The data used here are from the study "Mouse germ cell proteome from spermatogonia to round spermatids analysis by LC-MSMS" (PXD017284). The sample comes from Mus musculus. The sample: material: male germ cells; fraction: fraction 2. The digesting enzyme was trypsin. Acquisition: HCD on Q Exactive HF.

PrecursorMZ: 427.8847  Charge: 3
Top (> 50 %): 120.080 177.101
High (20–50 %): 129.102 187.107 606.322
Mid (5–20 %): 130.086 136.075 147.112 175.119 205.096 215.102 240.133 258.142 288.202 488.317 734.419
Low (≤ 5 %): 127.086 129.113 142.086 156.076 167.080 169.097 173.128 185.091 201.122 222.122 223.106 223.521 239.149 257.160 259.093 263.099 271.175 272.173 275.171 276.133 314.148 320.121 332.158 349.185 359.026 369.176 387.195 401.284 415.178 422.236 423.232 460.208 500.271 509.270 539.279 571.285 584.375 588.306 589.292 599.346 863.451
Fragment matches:
147.112 y1
275.171 y2
422.236 y3
509.270 y4
606.322 y5
734.419 y6
863.451 y7
539.279 y9^2
205.096 b2
320.121 b3
387.195 b7^2
129.102 y1-H2O
130.086 y1-NH3
257.160 y2-H2O
258.142 y2-NH3
588.306 y5-H2O
589.292 y5-NH3
423.232 y7-H2O^2
177.101 a2
167.080 int PS-H2O
185.091 int PS
187.107 int DV-CO
215.102 int DV
263.099 int FD
276.133 int FQ
314.148 int PSF-H2O
332.158 int PSF
120.080 imm(F)
Interpretation: GFDVEKPSFQK (very strong, 99%)
Formula: C59H88N14O18
Matched intensity: 77%
Bonds covered: 9 of 10
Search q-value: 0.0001
Source protein: Zinc finger, MYM domain containing 1 (Zmym1, Q3TJB1)
Precursor neutral mass: 1280.632 Da
Order not shown by the fragments: G1-F2